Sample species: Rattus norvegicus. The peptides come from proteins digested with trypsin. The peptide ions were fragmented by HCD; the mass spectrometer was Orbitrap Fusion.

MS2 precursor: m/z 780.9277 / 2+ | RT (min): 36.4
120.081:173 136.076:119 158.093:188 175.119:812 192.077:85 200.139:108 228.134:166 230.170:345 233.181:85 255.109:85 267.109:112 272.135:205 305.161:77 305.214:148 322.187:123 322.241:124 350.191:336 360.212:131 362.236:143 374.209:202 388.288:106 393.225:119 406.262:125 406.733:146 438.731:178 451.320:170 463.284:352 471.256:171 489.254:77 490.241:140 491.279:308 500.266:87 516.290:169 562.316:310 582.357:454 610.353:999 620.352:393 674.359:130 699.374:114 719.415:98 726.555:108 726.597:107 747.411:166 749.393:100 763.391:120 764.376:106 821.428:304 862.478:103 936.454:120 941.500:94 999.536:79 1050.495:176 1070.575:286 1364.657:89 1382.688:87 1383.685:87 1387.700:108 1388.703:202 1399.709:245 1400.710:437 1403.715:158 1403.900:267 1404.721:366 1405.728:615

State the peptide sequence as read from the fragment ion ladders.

At charge 2+, a precursor m/z of 780.9277 gives a neutral mass of 1559.841 Da.

Take water plus a proton (19.018) as the start and read the y series from the C-terminus:
y1 175.119: +156.101 = R
y2 322.187: +147.068 = F
y3 393.225: +71.038 = A
y5 620.352: +227.127 = a gap that may be A + R, or L/I + N, or Q + V (this step gives no order)
y6 749.393: +129.041 = E
y7 862.478: +113.085 = L/I
y8 999.536: +137.058 = H
y9 1070.575: +71.039 = A
Final y -> MH+: 490.27 = a gap that may be W, or A + D, or E + G, after taking off the terminal +304.21 (this step gives no order)

b ions, from the N-terminus, starting at a proton (1.007):
b1 362.236: +361.229 = G with the terminal +304.21
b2 491.279: +129.043 = E
b3 562.316: +71.037 = A
b4 699.374: +137.058 = H
b6 941.500: +242.126 = a gap that may be E + L/I (this step gives no order)

These steps get as far as [+304.2071]-GEAHLE[227.127 Da]AFR, leaving the gaps open. L is written for L/I.

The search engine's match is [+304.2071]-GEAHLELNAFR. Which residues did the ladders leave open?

The gap of 227.127 is LN, calculated 227.127.
Its calculated mass is 1559.838 Da, and the precursor gives 1559.841.

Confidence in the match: high, 99%
Annotation: 120.081 imm. F, 158.093 y1-NH3+, 175.119 y1+, 305.161 y2-NH3+, 305.214 whole tag, 322.187 y2+, 362.236 b1+, 393.225 y3+, 406.733 b5++, 463.284 a2+, 471.256 b6++, 489.254 y4-H2O+, 490.241 y4-NH3+, 491.279 b2+, 562.316 b3+, 620.352 y5+, 699.374 b4+, 749.393 y6+, 862.478 y7+, 941.500 b6+, 999.536 y8+, 1070.575 y9+